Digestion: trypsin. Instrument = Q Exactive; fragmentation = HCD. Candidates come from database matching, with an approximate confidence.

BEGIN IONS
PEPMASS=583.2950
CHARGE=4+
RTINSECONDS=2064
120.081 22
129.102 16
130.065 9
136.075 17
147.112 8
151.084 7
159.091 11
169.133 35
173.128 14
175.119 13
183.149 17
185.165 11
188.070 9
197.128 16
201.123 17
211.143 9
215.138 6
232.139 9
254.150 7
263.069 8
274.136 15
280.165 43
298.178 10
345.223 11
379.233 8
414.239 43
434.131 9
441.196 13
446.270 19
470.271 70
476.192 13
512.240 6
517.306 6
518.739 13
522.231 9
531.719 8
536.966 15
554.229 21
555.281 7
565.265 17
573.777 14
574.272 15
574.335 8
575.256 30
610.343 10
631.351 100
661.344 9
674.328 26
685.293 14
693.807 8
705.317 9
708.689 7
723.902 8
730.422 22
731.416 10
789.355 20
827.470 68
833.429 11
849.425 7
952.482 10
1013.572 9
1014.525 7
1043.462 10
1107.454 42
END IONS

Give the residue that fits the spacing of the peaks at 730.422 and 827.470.
The match is proline (P): gap 97.048, residue mass 97.053.

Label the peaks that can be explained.
y1 175.119
y2 232.139
y3 345.223
y4 446.270
y5 517.306
y6 574.335
y7 631.351
y8 730.422
y9 827.470
y9^2 414.239
y11 1013.572
b4 476.192
b5 575.256
b6 674.328
b7 789.355
b10 1107.454
b10^2 554.229
b13-H2O^2 693.807
int(VP-CO) 169.133
int(LS-CO) 173.128
int(PL-CO) 183.149
int(VP) 197.128
int(LS) 201.123
int(PL) 211.143
int(TL) 215.138
int(PVG) 254.150
int(M[Oxidation]D) 263.069
int(PLS-H2O) 280.165
int(PLS) 298.178
int(DM[Oxidation]GN) 434.131

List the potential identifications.
RGM[Oxidation]DVVDM[Oxidation]GNPLSVPVGGATLGR
Posterior probability: 0.99